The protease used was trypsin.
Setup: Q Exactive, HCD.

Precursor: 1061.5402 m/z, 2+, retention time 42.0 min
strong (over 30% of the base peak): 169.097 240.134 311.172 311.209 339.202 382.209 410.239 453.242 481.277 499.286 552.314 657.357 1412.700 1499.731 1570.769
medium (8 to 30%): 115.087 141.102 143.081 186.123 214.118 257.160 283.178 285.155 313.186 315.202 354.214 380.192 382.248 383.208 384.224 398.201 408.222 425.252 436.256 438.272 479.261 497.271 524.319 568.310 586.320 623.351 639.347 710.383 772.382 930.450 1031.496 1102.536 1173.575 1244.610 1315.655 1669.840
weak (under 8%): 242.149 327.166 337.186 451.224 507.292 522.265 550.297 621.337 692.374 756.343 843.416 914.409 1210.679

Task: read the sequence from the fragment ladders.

Precursor m/z = 1061.5402, charge = 2+, neutral mass = 2121.066 Da.

y-ion ladder, read starting at the C-terminus, from H2O plus a proton (19.018):
y? 315.202: +296.184 = a gap (residues unknown)
y? 499.286: +184.084 = a gap (could be P + S, in either order)
y? 586.320: +87.034 = S
y? 657.357: +71.037 = A
y? 772.382: +115.025 = D
y? 843.416: +71.034 = A
y? 930.450: +87.034 = S
y? 1031.496: +101.046 = T
y? 1102.536: +71.040 = A
y? 1173.575: +71.039 = A
y? 1244.610: +71.035 = A
y? 1315.655: +71.045 = A
y? 1412.700: +97.045 = P
y? 1499.731: +87.031 = S
y? 1570.769: +71.038 = A
y? 1669.840: +99.071 = V
Gap from the last y ion to MH+: 452.23 = a gap (residues unknown)

The b series is read from the N-terminus and starts from a proton (1.007):
b2 143.081: +142.074 = possibly A + A
b3 214.118: +71.037 = A
b4 311.172: +97.054 = P
b5 382.209: +71.037 = A
b6 453.242: +71.033 = A
b7 552.314: +99.072 = V
b8 623.351: +71.037 = A
b9 710.383: +87.032 = S

Putting the steps together: <142.074>APAAVASPAAAATSADAS<184.084><296.184>. This is not a full sequence.

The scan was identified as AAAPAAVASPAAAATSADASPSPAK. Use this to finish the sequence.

AA accounts for the 142.074 gap (calc. 142.074).
PS accounts for the 184.084 gap (calc. 184.085).
PAK accounts for the 296.184 gap (calc. 296.185).
Peptide mass: 2121.070 Da (calculated).

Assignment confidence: almost certain
Annotated peaks: 315.202: y3; 499.286: y5; 586.320: y6; 657.357: y7; 772.382: y8; 843.416: y9; 930.450: y10; 1031.496: y11; 1102.536: y12; 1173.575: y13; 1244.610: y14; 1315.655: y15; 1412.700: y16; 1499.731: y17; 1570.769: y18; 1669.840: y19; 143.081: b2; 214.118: b3; 311.172: b4; 382.209: b5; 453.242: b6; 552.314: b7; 623.351: b8; 710.383: b9; 384.224: y4-H2O; 481.277: y5-H2O; 568.310: y6-H2O; 639.347: y7-H2O; 692.374: b9-H2O; 115.087: a2; 186.123: a3; 283.178: a4; 354.214: a5; 425.252: a6; 524.319: a7; 141.102: internal AP-CO; 169.097: internal AP; 240.134: internal AAP; 242.149: internal AAV; 285.155: internal AAAA; 313.186: internal AAVA; 327.166: internal ASPA; 339.202: internal PAAV; 410.239: internal PAAVA; 497.271: internal PAAVAS